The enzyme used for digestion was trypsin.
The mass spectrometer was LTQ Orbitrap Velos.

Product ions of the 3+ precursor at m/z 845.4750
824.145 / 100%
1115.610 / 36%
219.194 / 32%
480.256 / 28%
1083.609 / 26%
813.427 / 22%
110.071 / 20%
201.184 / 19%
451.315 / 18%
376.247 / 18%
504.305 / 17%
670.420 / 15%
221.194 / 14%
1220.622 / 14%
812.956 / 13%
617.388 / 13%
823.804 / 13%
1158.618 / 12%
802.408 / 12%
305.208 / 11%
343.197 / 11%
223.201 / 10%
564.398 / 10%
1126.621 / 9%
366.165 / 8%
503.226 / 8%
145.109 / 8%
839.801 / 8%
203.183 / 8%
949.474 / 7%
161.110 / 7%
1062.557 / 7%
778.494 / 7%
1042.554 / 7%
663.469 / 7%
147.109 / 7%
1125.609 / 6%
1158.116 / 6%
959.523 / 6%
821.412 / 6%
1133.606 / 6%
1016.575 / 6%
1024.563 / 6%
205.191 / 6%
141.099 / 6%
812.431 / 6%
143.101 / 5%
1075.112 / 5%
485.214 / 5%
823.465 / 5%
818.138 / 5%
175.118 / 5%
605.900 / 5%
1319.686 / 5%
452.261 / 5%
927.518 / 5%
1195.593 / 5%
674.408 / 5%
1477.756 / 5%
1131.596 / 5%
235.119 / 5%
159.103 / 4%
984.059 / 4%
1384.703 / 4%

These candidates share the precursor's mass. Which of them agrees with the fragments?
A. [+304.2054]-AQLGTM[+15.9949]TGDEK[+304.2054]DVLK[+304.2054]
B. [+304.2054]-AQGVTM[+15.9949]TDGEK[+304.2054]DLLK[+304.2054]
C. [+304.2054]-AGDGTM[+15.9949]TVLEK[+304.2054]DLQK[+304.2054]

Option A, [+304.2054]-AQLGTM[+15.9949]TGDEK[+304.2054]DVLK[+304.2054].

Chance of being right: 99%
Assigned peaks: p-CH4SO+++ (824.145), y1 (451.315), b1 (376.247), b2 (504.305), y6++ (670.420), b3 (617.388), tag ion (305.208), y2 (564.398), p-NH3+++ (839.801), b8-H2O (1062.557), y4 (778.494), b14++ (1042.554), y3 (663.469), y12++ (959.523), y5++ (605.900), y12-CH4SO++ (927.518), b9 (1195.593), b4 (674.408)